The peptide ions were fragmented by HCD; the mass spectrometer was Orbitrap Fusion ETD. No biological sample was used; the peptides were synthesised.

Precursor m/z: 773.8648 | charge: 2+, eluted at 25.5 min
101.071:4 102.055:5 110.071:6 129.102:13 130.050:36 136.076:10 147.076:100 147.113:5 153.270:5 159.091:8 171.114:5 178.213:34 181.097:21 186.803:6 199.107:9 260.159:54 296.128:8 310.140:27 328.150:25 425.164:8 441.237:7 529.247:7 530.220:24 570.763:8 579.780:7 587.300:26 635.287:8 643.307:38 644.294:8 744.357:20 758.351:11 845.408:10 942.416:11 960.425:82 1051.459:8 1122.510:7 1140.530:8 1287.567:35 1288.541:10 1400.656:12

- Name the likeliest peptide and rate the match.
  NDKGDITTDPTEIQ
Confidence: 99%
Not ruled out: n/a

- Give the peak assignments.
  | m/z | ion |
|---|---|
| 147.076 | y1 |
| 960.425 | b9 |
| 260.159 | y2 |
| 643.307 | b6 |
| 130.050 | y1-NH3 |
| 1287.567 | b12 |
| 310.140 | int. PTE-H2O |
| 587.300 | y5 |
| 328.150 | int. PTE |
| 530.220 | b5 |
| 181.097 | int. PT-H2O |
| 744.357 | b7 |
| 1400.656 | b13 |
| 942.416 | b9-H2O |
| 845.408 | b8 |
| 199.107 | int. PT |
| 635.287 | b12-H2O++ |
| 1140.530 | b11-H2O |
| 644.294 | b12++ |
| 570.763 | b11-H2O++ |
| 529.247 | b10++ |
| 441.237 | int. PTEI |
| 579.780 | b11++ |
| 171.114 | int. PT-CO |
| 102.055 | Imm-E |
| 101.071 | Imm-Q |